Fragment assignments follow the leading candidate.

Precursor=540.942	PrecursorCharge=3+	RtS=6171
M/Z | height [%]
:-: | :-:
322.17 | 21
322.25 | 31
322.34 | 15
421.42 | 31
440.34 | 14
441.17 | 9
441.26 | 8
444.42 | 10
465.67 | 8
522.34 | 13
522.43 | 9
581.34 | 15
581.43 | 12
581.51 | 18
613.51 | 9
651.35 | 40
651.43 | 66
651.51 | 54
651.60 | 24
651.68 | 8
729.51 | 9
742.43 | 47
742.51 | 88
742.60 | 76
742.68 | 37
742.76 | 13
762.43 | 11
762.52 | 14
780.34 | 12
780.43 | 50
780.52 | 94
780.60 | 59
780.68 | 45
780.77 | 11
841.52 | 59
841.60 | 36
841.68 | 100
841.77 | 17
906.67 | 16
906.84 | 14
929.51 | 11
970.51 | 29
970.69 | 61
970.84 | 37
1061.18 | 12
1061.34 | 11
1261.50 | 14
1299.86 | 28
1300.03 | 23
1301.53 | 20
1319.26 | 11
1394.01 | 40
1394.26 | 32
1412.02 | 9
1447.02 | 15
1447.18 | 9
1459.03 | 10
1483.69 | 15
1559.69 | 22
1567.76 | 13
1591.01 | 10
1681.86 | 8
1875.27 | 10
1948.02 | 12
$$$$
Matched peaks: y2 +FR (322.25), y3 +V (421.42), y5 +DD (651.43), y6 +E (780.52), y7(2+) +V (440.34), b5 (613.51), b6 +E (742.51), b7 +V (841.68), b8 +E (970.69), b11 +DDV (1299.86), b12 +F (1447.02), y6-18 (762.52)
Likeliest peptide: (+57.02)-IITLDEVEDDVFR
Assignment confidence: 0.80
Next best: IITLD(+57.02)EVEDDVFR - 0.10
Localization is not certain.
Observed mass: 1619.804 Da

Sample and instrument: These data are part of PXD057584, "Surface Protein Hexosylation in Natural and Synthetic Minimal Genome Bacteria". Species in the dataset: Mycoplasmoides genitalium G37 and Mycoplasma mycoides subsp. capri str. GM12. The sample: strain: JCVI-Syn3A; material: membrane-enriched cell fraction; genotype: synthetic minimal genome; medium: SP4 medium with 3 mg/mL maltose; time: stationary phase; extract: trypsin/Lys-C digest, C18 cleanup. Proteins were cut into peptides with trypsin. Which instrument? LTQ Orbitrap Velos Pro. Fragments were measured at unit resolution, so match them within 0.5 m/z.